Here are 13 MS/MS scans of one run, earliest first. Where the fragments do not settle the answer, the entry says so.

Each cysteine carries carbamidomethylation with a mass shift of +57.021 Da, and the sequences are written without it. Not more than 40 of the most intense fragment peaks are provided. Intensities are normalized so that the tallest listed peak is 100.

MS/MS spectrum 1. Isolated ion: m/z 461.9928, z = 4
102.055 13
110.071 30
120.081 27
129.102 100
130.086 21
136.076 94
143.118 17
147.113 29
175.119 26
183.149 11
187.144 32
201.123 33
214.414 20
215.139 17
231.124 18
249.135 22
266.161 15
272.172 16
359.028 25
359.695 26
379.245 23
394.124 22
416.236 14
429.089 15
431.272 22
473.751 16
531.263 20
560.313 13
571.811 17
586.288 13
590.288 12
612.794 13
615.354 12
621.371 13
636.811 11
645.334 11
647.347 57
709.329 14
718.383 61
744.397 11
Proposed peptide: KHVLE[Methyl]YDDIASEQRK
Confidence: 0.70
Alternatives: K[Methyl]HVLEYDDIASEQRK, 0.10; another sequence or form, 0.20
Same sequence; the site is what is uncertain.
Neutral mass: 1843.942 Da
Identified fragments, assuming the first:
102.055 13 imm(E)
110.071 30 imm(H)
120.081 27 unknown
129.102 100 y1-H2O
130.086 21 y1-NH3
136.076 94 imm(Y)
143.118 17 unknown
147.113 29 y1
175.119 26 unknown
183.149 11 unknown
187.144 32 unknown
201.123 33 unknown
214.414 20 unknown
215.139 17 unknown
231.124 18 unknown
249.135 22 b2-NH3
266.161 15 b2
272.172 16 unknown
359.028 25 unknown
359.695 26 y6++
379.245 23 unknown
394.124 22 int(YDD)
416.236 14 y7++
429.089 15 unknown
431.272 22 y3
473.751 16 y8++
531.263 20 y9++
560.313 13 y4
571.811 17 unknown
586.288 13 unknown
590.288 12 unknown
612.794 13 y10++
615.354 12 unknown
621.371 13 b5
636.811 11 unknown
645.334 11 unknown
647.347 57 y5
709.329 14 unknown
718.383 61 y6
744.397 11 unknown

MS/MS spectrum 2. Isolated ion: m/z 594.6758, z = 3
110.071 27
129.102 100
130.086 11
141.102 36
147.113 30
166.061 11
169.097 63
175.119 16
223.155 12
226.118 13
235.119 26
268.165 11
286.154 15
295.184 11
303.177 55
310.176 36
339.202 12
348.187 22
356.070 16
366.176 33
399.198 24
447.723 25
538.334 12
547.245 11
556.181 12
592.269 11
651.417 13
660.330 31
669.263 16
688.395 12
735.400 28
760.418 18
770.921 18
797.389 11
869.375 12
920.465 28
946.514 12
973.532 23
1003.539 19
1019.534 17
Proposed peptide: KLAPAGIQGSVGKD[Methyl]DIAK
Confidence: 0.15
Alternatives: KLAPAGIQGSVGKDD[Methyl]IAK, 0.15; another sequence or form, 0.70
Same sequence; the site is what is uncertain.
Neutral mass: 1781.006 Da
Identified fragments, assuming the first:
110.071 27 unknown
129.102 100 y1-H2O
130.086 11 y1-NH3
141.102 36 unknown
147.113 30 y1
166.061 11 unknown
169.097 63 unknown
175.119 16 unknown
223.155 12 unknown
226.118 13 unknown
235.119 26 unknown
268.165 11 unknown
286.154 15 unknown
295.184 11 unknown
303.177 55 unknown
310.176 36 unknown
339.202 12 unknown
348.187 22 unknown
356.070 16 unknown
366.176 33 unknown
399.198 24 unknown
447.723 25 unknown
538.334 12 b6
547.245 11 unknown
556.181 12 unknown
592.269 11 unknown
651.417 13 b7
660.330 31 unknown
669.263 16 unknown
688.395 12 unknown
735.400 28 y15++
760.418 18 y7
770.921 18 y16++
797.389 11 unknown
869.375 12 unknown
920.465 28 unknown
946.514 12 y9
973.532 23 unknown
1003.539 19 y10
1019.534 17 unknown

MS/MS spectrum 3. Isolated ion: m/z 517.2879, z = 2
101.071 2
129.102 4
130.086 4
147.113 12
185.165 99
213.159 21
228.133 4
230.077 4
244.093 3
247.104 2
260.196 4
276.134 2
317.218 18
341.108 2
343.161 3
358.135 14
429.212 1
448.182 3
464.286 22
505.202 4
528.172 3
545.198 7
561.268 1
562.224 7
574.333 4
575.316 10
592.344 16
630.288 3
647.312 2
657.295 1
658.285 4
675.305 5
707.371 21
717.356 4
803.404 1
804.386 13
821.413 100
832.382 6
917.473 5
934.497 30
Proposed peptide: unidentified
Neutral mass: 1032.561 Da

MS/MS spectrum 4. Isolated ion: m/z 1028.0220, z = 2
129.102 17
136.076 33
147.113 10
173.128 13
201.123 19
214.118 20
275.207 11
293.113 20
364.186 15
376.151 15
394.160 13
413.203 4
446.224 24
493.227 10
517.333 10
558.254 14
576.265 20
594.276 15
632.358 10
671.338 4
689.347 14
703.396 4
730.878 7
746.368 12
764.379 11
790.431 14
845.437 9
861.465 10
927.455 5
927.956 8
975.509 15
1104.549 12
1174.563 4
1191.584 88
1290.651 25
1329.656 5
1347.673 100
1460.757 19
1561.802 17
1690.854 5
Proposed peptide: SLYETLGVSENASADEIKK with an M+1 precursor
Confidence: 0.99
Calculated monoisotopic mass: 2053.0215 Da
Share of listed intensity explained: 90%
Neutral mass: 2054.029 Da (M+1 peak)
Identified fragments:
129.102 17 y1-H2O
136.076 33 imm(Y)
147.113 10 y1
173.128 13 a2
201.123 19 b2
214.118 20 unknown
275.207 11 y2
293.113 20 int(YE)
364.186 15 b3
376.151 15 int(YET-H2O)
394.160 13 int(YET)
413.203 4 unknown
446.224 24 unknown
493.227 10 b4
517.333 10 y4
558.254 14 unknown
576.265 20 b5-H2O
594.276 15 b5
632.358 10 y5
671.338 4 unknown
689.347 14 b6-H2O
703.396 4 y6
730.878 7 y14++
746.368 12 b7-H2O
764.379 11 b7
790.431 14 y7
845.437 9 b8-H2O
861.465 10 y8
927.455 5 y17++
927.956 8 y17++ 13C
975.509 15 y9
1104.549 12 y10
1174.563 4 y11-NH3
1191.584 88 y11
1290.651 25 y12
1329.656 5 y13-H2O
1347.673 100 y13
1460.757 19 y14
1561.802 17 y15
1690.854 5 y16

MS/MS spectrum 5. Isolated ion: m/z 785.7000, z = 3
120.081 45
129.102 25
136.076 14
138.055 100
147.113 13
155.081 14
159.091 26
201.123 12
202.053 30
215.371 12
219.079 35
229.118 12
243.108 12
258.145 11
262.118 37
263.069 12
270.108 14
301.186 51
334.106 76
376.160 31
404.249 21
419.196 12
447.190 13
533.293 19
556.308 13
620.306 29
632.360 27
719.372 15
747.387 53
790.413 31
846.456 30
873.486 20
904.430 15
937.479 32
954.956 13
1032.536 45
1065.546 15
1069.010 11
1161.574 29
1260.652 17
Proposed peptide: AMELTNQTGM[Oxidation]VEWVDVEKEK with an M+2 precursor
Confidence: 0.60
Alternatives: AM[Oxidation]ELTNQTGMVEWVDVEKEK with an M+2 precursor, 0.20; AMELTN[Deamidated]QTGM[Oxidation]VEWVDVEKEK with an M+1 precursor, 0.05
Neutral mass: 2354.078 Da (M+2 peak)
Identified fragments, assuming the first:
120.081 45 unknown
129.102 25 y1-H2O
136.076 14 unknown
138.055 100 unknown
147.113 13 y1
155.081 14 unknown
159.091 26 imm(W)
201.123 12 unknown
202.053 30 unknown
215.371 12 unknown
219.079 35 unknown
229.118 12 unknown
243.108 12 unknown
258.145 11 y2-H2O
262.118 37 unknown
263.069 12 unknown
270.108 14 unknown
301.186 51 unknown
334.106 76 unknown
376.160 31 unknown
404.249 21 y3
419.196 12 unknown
447.190 13 unknown
533.293 19 y4
556.308 13 unknown
620.306 29 unknown
632.360 27 y5
719.372 15 unknown
747.387 53 y6
790.413 31 unknown
846.456 30 y7
873.486 20 unknown
904.430 15 y15++
937.479 32 unknown
954.956 13 y16++
1032.536 45 y8
1065.546 15 unknown
1069.010 11 unknown
1161.574 29 y9
1260.652 17 y10

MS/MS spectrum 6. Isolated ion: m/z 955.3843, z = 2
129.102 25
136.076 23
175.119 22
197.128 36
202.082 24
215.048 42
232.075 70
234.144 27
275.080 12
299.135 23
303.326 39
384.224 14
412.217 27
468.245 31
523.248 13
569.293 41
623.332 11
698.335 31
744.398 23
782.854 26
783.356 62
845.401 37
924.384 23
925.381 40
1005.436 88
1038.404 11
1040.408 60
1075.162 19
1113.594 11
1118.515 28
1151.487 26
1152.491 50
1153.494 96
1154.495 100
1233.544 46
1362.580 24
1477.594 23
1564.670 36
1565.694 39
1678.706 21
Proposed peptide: ACAEDEDICFETSFSK with an M+1 precursor
Confidence: 0.99
Calculated monoisotopic mass: 1907.7553 Da
Share of listed intensity explained: 32%
Neutral mass: 1908.754 Da (M+1 peak)
Identified fragments:
129.102 25 y1-H2O
136.076 23 unknown
175.119 22 unknown
197.128 36 unknown
202.082 24 unknown
215.048 42 unknown
232.075 70 b2
234.144 27 y2
275.080 12 unknown
299.135 23 unknown
303.326 39 unknown
384.224 14 unknown
412.217 27 unknown
468.245 31 y4
523.248 13 unknown
569.293 41 y5
623.332 11 unknown
698.335 31 y6
744.398 23 unknown
782.854 26 unknown
783.356 62 unknown
845.401 37 y7
924.384 23 unknown
925.381 40 unknown
1005.436 88 y8
1038.404 11 unknown
1040.408 60 unknown
1075.162 19 unknown
1113.594 11 unknown
1118.515 28 y9
1151.487 26 unknown
1152.491 50 unknown
1153.494 96 unknown
1154.495 100 unknown
1233.544 46 y10
1362.580 24 y11
1477.594 23 unknown
1564.670 36 unknown
1565.694 39 unknown
1678.706 21 unknown

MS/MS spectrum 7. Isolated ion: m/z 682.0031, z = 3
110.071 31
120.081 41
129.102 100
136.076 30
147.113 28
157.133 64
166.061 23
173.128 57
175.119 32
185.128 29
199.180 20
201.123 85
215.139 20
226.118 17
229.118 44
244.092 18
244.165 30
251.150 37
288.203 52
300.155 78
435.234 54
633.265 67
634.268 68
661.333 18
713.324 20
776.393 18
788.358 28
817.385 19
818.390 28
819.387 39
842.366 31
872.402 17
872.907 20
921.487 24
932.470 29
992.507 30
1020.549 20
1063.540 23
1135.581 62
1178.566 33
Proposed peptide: SLVPAPWHNAPHMDSDLR with an M+1 precursor
Confidence: 0.65
Alternatives: another sequence or form, 0.35
Neutral mass: 2042.987 Da (M+1 peak)
Identified fragments:
110.071 31 imm(H)
120.081 41 unknown
129.102 100 unknown
136.076 30 unknown
147.113 28 unknown
157.133 64 unknown
166.061 23 unknown
173.128 57 a2
175.119 32 y1
185.128 29 unknown
199.180 20 unknown
201.123 85 b2
215.139 20 unknown
226.118 17 unknown
229.118 44 unknown
244.092 18 unknown
244.165 30 unknown
251.150 37 unknown
288.203 52 y2
300.155 78 unknown
435.234 54 unknown
633.265 67 unknown
634.268 68 unknown
661.333 18 unknown
713.324 20 unknown
776.393 18 unknown
788.358 28 y13++
817.385 19 unknown
818.390 28 unknown
819.387 39 unknown
842.366 31 unknown
872.402 17 y15++
872.907 20 y15++ 13C
921.487 24 unknown
932.470 29 unknown
992.507 30 unknown
1020.549 20 unknown
1063.540 23 unknown
1135.581 62 unknown
1178.566 33 unknown

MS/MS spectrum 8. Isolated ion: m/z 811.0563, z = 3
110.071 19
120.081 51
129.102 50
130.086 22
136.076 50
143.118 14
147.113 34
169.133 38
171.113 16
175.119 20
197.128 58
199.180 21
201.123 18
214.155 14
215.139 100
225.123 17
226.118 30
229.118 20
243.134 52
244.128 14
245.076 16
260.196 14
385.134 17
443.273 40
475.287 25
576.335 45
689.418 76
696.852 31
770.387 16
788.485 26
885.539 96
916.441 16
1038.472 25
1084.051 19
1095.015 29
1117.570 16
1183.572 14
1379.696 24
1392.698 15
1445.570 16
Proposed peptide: no peptide assigned
Neutral mass: 2430.147 Da

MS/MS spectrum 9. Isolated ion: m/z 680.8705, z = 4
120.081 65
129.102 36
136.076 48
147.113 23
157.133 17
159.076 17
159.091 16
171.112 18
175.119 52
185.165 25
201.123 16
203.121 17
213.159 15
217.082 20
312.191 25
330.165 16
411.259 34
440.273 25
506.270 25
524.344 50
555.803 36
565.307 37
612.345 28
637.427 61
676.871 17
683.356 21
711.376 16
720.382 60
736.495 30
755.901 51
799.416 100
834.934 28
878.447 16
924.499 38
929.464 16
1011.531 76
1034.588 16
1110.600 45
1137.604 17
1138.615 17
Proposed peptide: TPLVILVN[Deamidated]GGSASASEIVSGALQDHKR
Confidence: 0.90
Calculated monoisotopic mass: 2719.4505 Da
Error: +0.9 ppm
Share of listed intensity explained: 75%
Neutral mass: 2719.453 Da
Identified fragments:
120.081 65 unknown
129.102 36 unknown
136.076 48 unknown
147.113 23 unknown
157.133 17 unknown
159.076 17 int(SA)
159.091 16 unknown
171.112 18 a2
175.119 52 y1
185.165 25 int(LV-CO)
201.123 16 unknown
203.121 17 unknown
213.159 15 int(LV)
217.082 20 int(SE)
312.191 25 b3
330.165 16 int(SEI)
411.259 34 b4
440.273 25 y3
506.270 25 y9++
524.344 50 b5
555.803 36 y10++
565.307 37 unknown
612.345 28 y11++
637.427 61 b6
676.871 17 y12++
683.356 21 y5
711.376 16 y13-H2O++
720.382 60 y13++
736.495 30 b7
755.901 51 y14++
799.416 100 y15++
834.934 28 y16++
878.447 16 y17++
924.499 38 y8
929.464 16 unknown
1011.531 76 y9
1034.588 16 b11-H2O
1110.600 45 y10
1137.604 17 unknown
1138.615 17 unknown

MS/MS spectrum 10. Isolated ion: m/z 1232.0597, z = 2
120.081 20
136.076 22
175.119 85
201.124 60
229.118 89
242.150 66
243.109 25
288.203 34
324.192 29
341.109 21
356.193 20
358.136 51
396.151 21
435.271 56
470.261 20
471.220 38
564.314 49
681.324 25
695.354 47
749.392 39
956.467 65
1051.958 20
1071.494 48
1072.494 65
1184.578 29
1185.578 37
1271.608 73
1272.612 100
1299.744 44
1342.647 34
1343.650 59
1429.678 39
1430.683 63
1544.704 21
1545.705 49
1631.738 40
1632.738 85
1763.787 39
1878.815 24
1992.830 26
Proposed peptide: NVIQNDM[Oxidation]SDSASLDNFMEFLR with an M+1 precursor
Confidence: 0.95
Calculated monoisotopic mass: 2461.0890 Da
Share of listed intensity explained: 68%
Neutral mass: 2462.105 Da (M+1 peak)
Identified fragments:
120.081 20 imm(F)
136.076 22 unknown
175.119 85 y1
201.124 60 unknown
229.118 89 unknown
242.150 66 unknown
243.109 25 unknown
288.203 34 y2
324.192 29 unknown
341.109 21 unknown
356.193 20 int(IQN)
358.136 51 int(QND)
396.151 21 unknown
435.271 56 y3
470.261 20 unknown
471.220 38 int(IQND)
564.314 49 y4
681.324 25 unknown
695.354 47 y5
749.392 39 unknown
956.467 65 y7
1051.958 20 unknown
1071.494 48 y8
1072.494 65 y8 13C
1184.578 29 y9
1185.578 37 y9 13C
1271.608 73 y10
1272.612 100 y10 13C
1299.744 44 unknown
1342.647 34 y11
1343.650 59 y11 13C
1429.678 39 y12
1430.683 63 y12 13C
1544.704 21 y13
1545.705 49 y13 13C
1631.738 40 y14
1632.738 85 y14 13C
1763.787 39 unknown
1878.815 24 unknown
1992.830 26 unknown

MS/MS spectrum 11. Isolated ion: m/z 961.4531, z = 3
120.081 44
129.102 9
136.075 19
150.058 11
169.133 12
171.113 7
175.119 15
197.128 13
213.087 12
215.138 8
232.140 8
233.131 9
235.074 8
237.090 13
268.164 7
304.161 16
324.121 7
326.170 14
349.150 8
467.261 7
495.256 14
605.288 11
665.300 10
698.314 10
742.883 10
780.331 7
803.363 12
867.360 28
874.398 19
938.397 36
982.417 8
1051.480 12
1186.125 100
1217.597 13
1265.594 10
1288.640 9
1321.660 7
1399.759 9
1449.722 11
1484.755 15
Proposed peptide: ETIAAEDILHDLGAFSM[Oxidation]ISSDSQAMGR with an M+1 precursor
Confidence: 0.35
Alternatives: ETIAAEDILHDLGAFSMISSDSQAM[Oxidation]GR with an M+1 precursor, 0.25; another sequence or form, 0.40
Same sequence; the site is what is uncertain.
Neutral mass: 2881.337 Da (M+1 peak)
Identified fragments, assuming the first:
120.081 44 imm(F)
129.102 9 unknown
136.075 19 unknown
150.058 11 unknown
169.133 12 unknown
171.113 7 unknown
175.119 15 y1
197.128 13 unknown
213.087 12 b2-H2O
215.138 8 unknown
232.140 8 y2
233.131 9 unknown
235.074 8 unknown
237.090 13 unknown
268.164 7 unknown
304.161 16 unknown
324.121 7 unknown
326.170 14 b3-H2O
349.150 8 unknown
467.261 7 unknown
495.256 14 unknown
605.288 11 unknown
665.300 10 unknown
698.314 10 unknown
742.883 10 unknown
780.331 7 unknown
803.363 12 unknown
867.360 28 unknown
874.398 19 unknown
938.397 36 y9
982.417 8 unknown
1051.480 12 y10
1186.125 100 unknown
1217.597 13 unknown
1265.594 10 unknown
1288.640 9 unknown
1321.660 7 b12
1399.759 9 unknown
1449.722 11 b14
1484.755 15 unknown

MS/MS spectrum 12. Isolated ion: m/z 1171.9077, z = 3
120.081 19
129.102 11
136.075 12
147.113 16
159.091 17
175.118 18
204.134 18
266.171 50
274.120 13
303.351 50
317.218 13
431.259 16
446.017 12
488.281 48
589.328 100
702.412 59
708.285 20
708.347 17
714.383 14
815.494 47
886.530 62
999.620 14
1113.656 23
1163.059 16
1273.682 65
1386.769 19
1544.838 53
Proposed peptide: AMSAWTMGVNQSTMGTDTVSAICNLALITGNLGK
Confidence: 0.90
Calculated monoisotopic mass: 3512.6772 Da
Error: +6.9 ppm
Share of listed intensity explained: 72%
Neutral mass: 3512.701 Da
Identified fragments:
120.081 19 unknown
129.102 11 y1-H2O
136.075 12 unknown
147.113 16 y1
159.091 17 imm(W)
175.118 18 unknown
204.134 18 y2
266.171 50 unknown
274.120 13 int(IC)
303.351 50 unknown
317.218 13 y3
431.259 16 y4
446.017 12 unknown
488.281 48 y5
589.328 100 y6
702.412 59 y7
708.285 20 unknown
708.347 17 unknown
714.383 14 unknown
815.494 47 y8
886.530 62 y9
999.620 14 y10
1113.656 23 y11
1163.059 16 unknown
1273.682 65 y12
1386.769 19 y13
1544.838 53 y15

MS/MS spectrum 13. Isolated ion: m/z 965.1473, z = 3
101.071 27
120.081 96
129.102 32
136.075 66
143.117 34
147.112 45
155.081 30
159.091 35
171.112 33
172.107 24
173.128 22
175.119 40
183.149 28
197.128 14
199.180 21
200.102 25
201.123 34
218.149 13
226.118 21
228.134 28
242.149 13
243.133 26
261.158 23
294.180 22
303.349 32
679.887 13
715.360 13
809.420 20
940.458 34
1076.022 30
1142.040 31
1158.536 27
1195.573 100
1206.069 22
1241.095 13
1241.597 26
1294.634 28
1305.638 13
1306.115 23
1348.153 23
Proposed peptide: AVIEAQMWLDASWENREEAIGYLAK
Confidence: 0.75
Alternatives: another sequence or form, 0.25
Neutral mass: 2892.420 Da
Identified fragments:
101.071 27 imm(Q)
120.081 96 unknown
129.102 32 y1-H2O
136.075 66 imm(Y)
143.117 34 a2
147.112 45 y1
155.081 30 unknown
159.091 35 imm(W)
171.112 33 b2
172.107 24 unknown
173.128 22 unknown
175.119 40 unknown
183.149 28 unknown
197.128 14 unknown
199.180 21 unknown
200.102 25 unknown
201.123 34 y2-NH3
218.149 13 y2
226.118 21 unknown
228.134 28 unknown
242.149 13 int(AIG)
243.133 26 unknown
261.158 23 unknown
294.180 22 unknown
303.349 32 unknown
679.887 13 unknown
715.360 13 unknown
809.420 20 unknown
940.458 34 unknown
1076.022 30 y18++
1142.040 31 unknown
1158.536 27 unknown
1195.573 100 unknown
1206.069 22 unknown
1241.095 13 y21++
1241.597 26 y21++ 13C
1294.634 28 unknown
1305.638 13 unknown
1306.115 23 unknown
1348.153 23 unknown

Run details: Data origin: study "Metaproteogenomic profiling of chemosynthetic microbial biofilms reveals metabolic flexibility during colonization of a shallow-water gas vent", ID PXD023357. Metaproteogenomic study of filamentous chemosynthetic microbial biofilms at a shallow-water CO2/H2S gas vent, comparing a young biofilm (grown 4 days on glass slides) with an established filament community on rocks. One sample of each stage was analysed by label-free metaproteomics, with metagenomes used for protein identification. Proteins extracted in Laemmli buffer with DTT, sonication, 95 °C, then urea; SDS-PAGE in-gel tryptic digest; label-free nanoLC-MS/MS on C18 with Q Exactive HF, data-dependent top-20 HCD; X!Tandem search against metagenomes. The sample: organism: microbial mat metagenome (Epsilon- and Gammaproteobacteria); material: filamentous microbial biofilm; setting: shallow-water marine gas vent, about 3 m depth; extract: total protein, Laemmli buffer and urea, in-gel trypsin digest; method: label-free nanoLC-MS/MS, C18, Q Exactive HF, data-dependent acquisition. Proteolysis was carried out with trypsin.